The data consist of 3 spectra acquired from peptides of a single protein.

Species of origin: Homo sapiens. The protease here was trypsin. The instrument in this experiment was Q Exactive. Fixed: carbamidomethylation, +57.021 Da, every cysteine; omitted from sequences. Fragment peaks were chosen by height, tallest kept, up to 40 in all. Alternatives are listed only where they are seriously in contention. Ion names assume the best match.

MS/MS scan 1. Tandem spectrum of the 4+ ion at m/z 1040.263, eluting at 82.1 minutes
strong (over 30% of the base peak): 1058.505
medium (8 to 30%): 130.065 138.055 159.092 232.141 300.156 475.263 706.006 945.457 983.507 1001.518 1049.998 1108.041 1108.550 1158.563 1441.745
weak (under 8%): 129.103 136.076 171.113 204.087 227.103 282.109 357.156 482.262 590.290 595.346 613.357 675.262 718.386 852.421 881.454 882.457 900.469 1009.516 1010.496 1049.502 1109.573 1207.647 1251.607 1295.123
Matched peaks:
  232.14 y2 +GR
  475.26 y4 +KD
  159.09 y4 3+
  590.29 y5 +D
  718.39 y6 +K
  881.45 y7 +Y
  1009.52 y8 +Q
  1207.65 y10 +VV
  1441.75 y12 +SF
  852.42 y14 2+ +FD
  945.46 y16 2+ +GE
  1058.51 y18 2+ +PE
  706.01 y18 3+
  1108.04 y19 2+ +V
  1158.56 y20 2+ +T
  1251.61 y21 2+ +W
  1295.12 y22 2+ +S
  171.11 b2 +LG
  300.16 b3 +E
  613.36 b6 +LTV
  900.47 b9 +TDA
  1001.52 b10 +T
  1049.50 y18-H2O 2+
  1050.00 y18-NH3 2+
  595.35 b6-H2O
  882.46 b9-H2O
  983.51 b10-H2O
  227.10 int. PE
  675.26 int. PEGEFD
  136.08 immonium Y
  1108.55 y19 2+ 13C
Likeliest peptide: LGELTVTDATPDSVGLSWTVPEGEFDSFVVQYKDKDGR
Match confidence: confident

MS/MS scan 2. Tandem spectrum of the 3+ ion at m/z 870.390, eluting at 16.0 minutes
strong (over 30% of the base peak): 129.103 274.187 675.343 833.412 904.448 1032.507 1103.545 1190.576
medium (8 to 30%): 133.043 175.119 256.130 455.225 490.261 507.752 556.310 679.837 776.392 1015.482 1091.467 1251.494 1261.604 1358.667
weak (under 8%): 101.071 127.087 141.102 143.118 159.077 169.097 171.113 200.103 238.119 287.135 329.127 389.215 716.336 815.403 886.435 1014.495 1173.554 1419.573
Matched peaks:
  175.12 y1 +R
  274.19 y2 +V
  389.22 y3 +D
  490.26 y4 +T
  675.34 y6 +GQ
  776.39 y7 +T
  833.41 y8 +G
  904.45 y9 +A
  1032.51 y10 +Q
  1103.55 y11 +A
  1190.58 y12 +S
  1261.60 y13 +A
  1358.67 y14 +P
  679.84 y14 2+
  171.11 b2 +GL
  556.31 b5 +KEQ
  716.34 b6 +C
  1091.47 b10
  1251.49 b11 +C
  1419.57 b13 +PA
  815.40 y8-H2O
  886.44 y9-H2O
  1014.50 y10-H2O
  1015.48 y10-NH3
  507.75 y10-H2O 2+
  1173.55 y12-NH3
  141.10 b3-H2O 2+
  143.12 a2
  159.08 int. TG
  169.10 int. PA
  200.10 int. AQ
  238.12 int. PAS-H2O
  256.13 int. PAS
  287.14 int. SAQ
  329.13 int. CPA
  455.23 int. PASAQ
  101.07 immonium Q
  133.04 immonium C(cam)
Likeliest peptide: GLKEQCTGGCCPASAQAGTGQTDVR
Match confidence: confident

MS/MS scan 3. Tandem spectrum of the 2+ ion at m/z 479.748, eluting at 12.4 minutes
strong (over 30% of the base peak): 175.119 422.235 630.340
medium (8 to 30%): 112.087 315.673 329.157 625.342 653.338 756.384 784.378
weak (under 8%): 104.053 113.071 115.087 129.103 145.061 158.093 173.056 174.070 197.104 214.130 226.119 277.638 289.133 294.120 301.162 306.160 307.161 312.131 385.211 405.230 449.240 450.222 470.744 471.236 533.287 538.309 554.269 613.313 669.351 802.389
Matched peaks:
  175.12 y1 +R
  306.16 y2 +M
  405.23 y3 +V
  533.29 y4 +Q
  630.34 y5 +P
  315.67 y5 2+
  422.24 y7 2+ +GR
  173.06 b2 +DG
  329.16 b3 +R
  554.27 b5 +PQ
  277.64 b5 2+
  653.34 b6 +V
  784.38 b7 +M
  158.09 y1-NH3
  289.13 y2-NH3
  613.31 y5-NH3
  307.16 y5-NH3 2+
  385.21 y6-NH3 2+
  312.13 b3-NH3
  145.06 a2
  301.16 a3
  625.34 a6
  756.38 a7
  470.74 parent-H2O 2+
  471.24 parent-NH3 2+
  214.13 int. GR
  226.12 int. PQ
  104.05 immonium M
  112.09 immonium R-NH3
Likeliest peptide: DGRPQVMR
Match confidence: confident

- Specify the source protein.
  Tenascin-X (TNXB, P22105).